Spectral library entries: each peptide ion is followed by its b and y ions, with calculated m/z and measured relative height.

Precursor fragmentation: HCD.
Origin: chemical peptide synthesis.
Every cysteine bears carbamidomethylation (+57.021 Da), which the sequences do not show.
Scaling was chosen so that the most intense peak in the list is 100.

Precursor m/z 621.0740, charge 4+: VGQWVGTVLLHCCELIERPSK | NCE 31
147.113 ... 7 y1
157.097 ... 14 b2
285.156 ... 30 b3
331.198 ... 5 y3
365.216 ... 6 y6 2+
421.758 ... 4 y7 2+
471.235 ... 14 b4
476.896 ... 2 y11 3+
487.299 ... 9 y4
552.285 ... 5 y13 3+
566.295 ... 4 y9 2+
570.303 ... 5 b5
585.308 ... 9 y14 3+
616.341 ... 23 y5
618.990 ... 5 y15 3+
637.997 ... 30 y16 3+
646.310 ... 9 y10 2+
671.020 ... 13 y17 3+
714.840 ... 39 y11 2+
728.373 ... 5 b7
729.425 ... 21 y6
733.047 ... 4 y18 3+
771.382 ... 31 y12 2+
827.924 ... 38 y13 2+
842.509 ... 8 y7
877.458 ... 19 y14 2+
927.982 ... 13 y15 2+
956.493 ... 100 y16 2+
1006.027 ... 26 y17 2+
1099.066 ... 7 y18 2+
1131.583 ... 5 y9
1291.613 ... 7 y10
1428.672 ... 4 y11

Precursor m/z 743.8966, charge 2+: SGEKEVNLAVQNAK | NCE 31
145.061 ... 11 b2
147.113 ... 22 y1
218.150 ... 26 y2
274.103 ... 15 b3
332.193 ... 52 y3
402.198 ... 30 b4
429.222 ... 11 b8 2+
460.251 ... 56 y4
464.740 ... 15 b9 2+
531.241 ... 74 b5
559.320 ... 52 y5
607.349 ... 63 y11 2+
630.357 ... 67 y6
670.844 ... 15 b13 2+
671.870 ... 11 y12 2+
700.381 ... 11 y13 2+
857.484 ... 100 y8
928.473 ... 33 b9
956.552 ... 81 y9
1027.542 ... 30 b10
1085.595 ... 74 y10
1155.600 ... 11 b11
1213.690 ... 7 y11
1269.643 ... 4 b12
1340.680 ... 4 b13

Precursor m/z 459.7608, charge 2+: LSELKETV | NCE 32
118.086 ... 33 y1
201.123 ... 59 b2
219.134 ... 15 y2
330.166 ... 49 b3
348.177 ... 7 y3
350.697 ... 2 b6 2+
403.219 ... 2 y7 2+
443.250 ... 5 b4
476.271 ... 81 y4
571.345 ... 14 b5
589.356 ... 62 y5
700.388 ... 37 b6
718.398 ... 44 y6
801.435 ... 12 b7
805.430 ... 100 y7

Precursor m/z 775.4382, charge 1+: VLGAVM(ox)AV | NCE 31
213.160 ... 34 b2
270.181 ... 50 b3
336.159 ... 100 y3
341.218 ... 95 b4
435.227 ... 34 y4
440.287 ... 53 b5
658.359 ... 26 b7

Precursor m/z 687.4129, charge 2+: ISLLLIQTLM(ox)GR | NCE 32
175.119 ... 16 y1
201.123 ... 28 b2
232.140 ... 12 y2
314.207 ... 71 b3
361.187 ... 2 y6 2+
379.176 ... 11 y3
427.292 ... 55 b4
492.260 ... 13 y4
540.376 ... 18 b5
593.308 ... 36 y5
653.460 ... 2 b6
721.366 ... 76 y6
834.450 ... 100 y7
947.534 ... 78 y8
1060.618 ... 27 y9
1173.702 ... 8 y10
1260.734 ... 7 y11

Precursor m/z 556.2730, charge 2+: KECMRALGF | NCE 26
166.086 ... 24 y1
223.108 ... 23 y2
258.145 ... 9 b2
336.192 ... 5 y3
388.681 ... 5 b6 2+
407.229 ... 3 y4
418.175 ... 5 b3
427.704 ... 3 y7 2+
445.223 ... 66 b7 2+
473.733 ... 40 b8 2+
492.225 ... 3 y8 2+
563.330 ... 9 y5
694.370 ... 14 y6
776.354 ... 3 b6
854.401 ... 77 y7
889.438 ... 7 b7
946.460 ... 5 b8
983.444 ... 100 y8

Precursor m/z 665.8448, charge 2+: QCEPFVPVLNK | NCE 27
147.113 ... 5 y1
261.156 ... 16 y2
289.096 ... 18 b2
374.240 ... 13 y3
418.139 ... 17 b3
457.279 ... 33 y8 2+
473.308 ... 2 y4
570.361 ... 100 y5
601.816 ... 1 y10 2+
662.260 ... 1 b5
669.429 ... 14 y6
761.329 ... 6 b6
816.498 ... 7 y7
913.551 ... 54 y8
1042.593 ... 13 y9
1070.534 ... 1 b9
1202.624 ... 2 y10

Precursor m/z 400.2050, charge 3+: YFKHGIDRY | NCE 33
182.081 ... 2 y1
338.182 ... 21 y2
380.690 ... 100 y6 2+
444.738 ... 12 y7 2+
453.209 ... 20 y3
509.267 ... 2 b8 2+
518.272 ... 12 y8 2+
566.293 ... 11 y4
623.315 ... 84 y5
633.314 ... 1 b5
760.374 ... 46 y6
888.469 ... 1 y7

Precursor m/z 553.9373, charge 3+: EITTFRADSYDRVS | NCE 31
243.134 ... 5 b2
320.158 ... 2 y5 2+
361.219 ... 9 y3
476.246 ... 13 y4
534.757 ... 12 y9 2+
592.298 ... 1 b5
608.291 ... 44 y10 2+
639.310 ... 6 y5
658.815 ... 50 y11 2+
709.339 ... 100 y12 2+
726.342 ... 6 y6
765.881 ... 3 y13 2+
841.369 ... 2 y7
912.406 ... 2 y8

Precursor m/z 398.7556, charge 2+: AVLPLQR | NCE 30
171.113 ... 35 b2
175.119 ... 13 y1
257.161 ... 37 y4 2+
284.197 ... 2 b3
303.178 ... 6 y2
313.703 ... 4 y5 2+
416.262 ... 10 y3
513.314 ... 100 y4
626.398 ... 35 y5